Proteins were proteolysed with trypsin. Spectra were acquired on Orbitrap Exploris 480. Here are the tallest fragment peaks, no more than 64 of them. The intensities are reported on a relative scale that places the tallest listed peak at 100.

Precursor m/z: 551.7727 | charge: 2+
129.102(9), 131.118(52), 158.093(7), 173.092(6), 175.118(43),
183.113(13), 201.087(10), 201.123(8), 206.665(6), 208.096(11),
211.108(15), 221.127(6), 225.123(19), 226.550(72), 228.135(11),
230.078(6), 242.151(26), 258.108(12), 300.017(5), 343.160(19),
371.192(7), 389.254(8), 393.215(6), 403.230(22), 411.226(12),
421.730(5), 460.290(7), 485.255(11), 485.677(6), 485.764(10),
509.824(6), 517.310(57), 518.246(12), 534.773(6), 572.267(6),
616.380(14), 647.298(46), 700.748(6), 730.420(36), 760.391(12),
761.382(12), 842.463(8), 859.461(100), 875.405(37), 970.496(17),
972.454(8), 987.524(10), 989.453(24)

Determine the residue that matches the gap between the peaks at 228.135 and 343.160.
Difference 115.025, in line with aspartate (D) (residue mass 115.027).

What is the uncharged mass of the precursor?
That works out to 1101.531 Da: (m/z − 1.00728) × 2.

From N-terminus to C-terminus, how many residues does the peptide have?
Residue count: 9.

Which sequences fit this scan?
* LNDIEDVER [0.99]

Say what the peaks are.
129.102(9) unassigned, 131.118(52) unassigned, 158.093(7) y1-NH3, 173.092(6) unassigned, 175.118(43) y1,
183.113(13) unassigned, 201.087(10) unassigned, 201.123(8) unassigned, 206.665(6) unassigned, 208.096(11) unassigned,
211.108(15) b2-NH3, 221.127(6) unassigned, 225.123(19) unassigned, 226.550(72) unassigned, 228.135(11) b2,
230.078(6) unassigned, 242.151(26) unassigned, 258.108(12) unassigned, 300.017(5) unassigned, 343.160(19) b3,
371.192(7) unassigned, 389.254(8) unassigned, 393.215(6) unassigned, 403.230(22) y3, 411.226(12) unassigned,
421.730(5) unassigned, 460.290(7) unassigned, 485.255(11) unassigned, 485.677(6) unassigned, 485.764(10) unassigned,
509.824(6) unassigned, 517.310(57) unassigned, 518.246(12) unassigned, 534.773(6) unassigned, 572.267(6) unassigned,
616.380(14) unassigned, 647.298(46) y5, 700.748(6) unassigned, 730.420(36) unassigned, 760.391(12) y6,
761.382(12) unassigned, 842.463(8) unassigned, 859.461(100) unassigned, 875.405(37) y7, 970.496(17) unassigned,
972.454(8) unassigned, 987.524(10) unassigned, 989.453(24) y8

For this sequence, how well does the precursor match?
Theoretical m/z 551.7724; mass error +0.6 ppm.